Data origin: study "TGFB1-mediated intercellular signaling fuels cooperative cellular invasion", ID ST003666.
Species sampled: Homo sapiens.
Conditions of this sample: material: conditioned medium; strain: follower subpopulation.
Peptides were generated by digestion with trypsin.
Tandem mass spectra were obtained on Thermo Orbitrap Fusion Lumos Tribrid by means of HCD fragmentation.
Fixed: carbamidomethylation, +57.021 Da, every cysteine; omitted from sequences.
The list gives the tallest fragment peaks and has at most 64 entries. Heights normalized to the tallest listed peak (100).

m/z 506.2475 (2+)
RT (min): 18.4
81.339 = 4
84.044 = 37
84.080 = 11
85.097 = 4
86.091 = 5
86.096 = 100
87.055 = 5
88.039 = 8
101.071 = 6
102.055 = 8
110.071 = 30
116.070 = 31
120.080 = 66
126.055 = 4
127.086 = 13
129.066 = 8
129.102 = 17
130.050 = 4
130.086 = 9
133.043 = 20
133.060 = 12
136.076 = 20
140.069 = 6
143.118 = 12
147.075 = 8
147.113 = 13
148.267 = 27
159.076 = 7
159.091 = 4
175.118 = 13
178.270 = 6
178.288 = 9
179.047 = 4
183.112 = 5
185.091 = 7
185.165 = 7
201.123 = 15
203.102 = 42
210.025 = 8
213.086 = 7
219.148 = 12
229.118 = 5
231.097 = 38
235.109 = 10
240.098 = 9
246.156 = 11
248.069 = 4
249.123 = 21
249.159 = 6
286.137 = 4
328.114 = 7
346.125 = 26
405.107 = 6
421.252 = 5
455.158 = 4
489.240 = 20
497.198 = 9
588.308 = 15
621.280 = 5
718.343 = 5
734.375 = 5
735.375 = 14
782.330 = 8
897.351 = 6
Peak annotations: y1+ = 175.118 | y2+ = 246.156 | y4+ = 489.240 | y5+ = 588.308 | y6+ = 735.375 | y6-NH3+ = 718.343 | a1+ = 102.055 | a2+ = 249.123 | imm(E-H2O) = 84.044 | imm(N) = 87.055 | imm(F) = 120.080
Likeliest peptide: EFFVNEAR
Match probability: 0.85
Modifications: none | Mass error: -1.7 ppm | Backbone bonds with an ion: 5 of 7 | Taxon: Homo sapiens | Specificity: one end was not made by the enzyme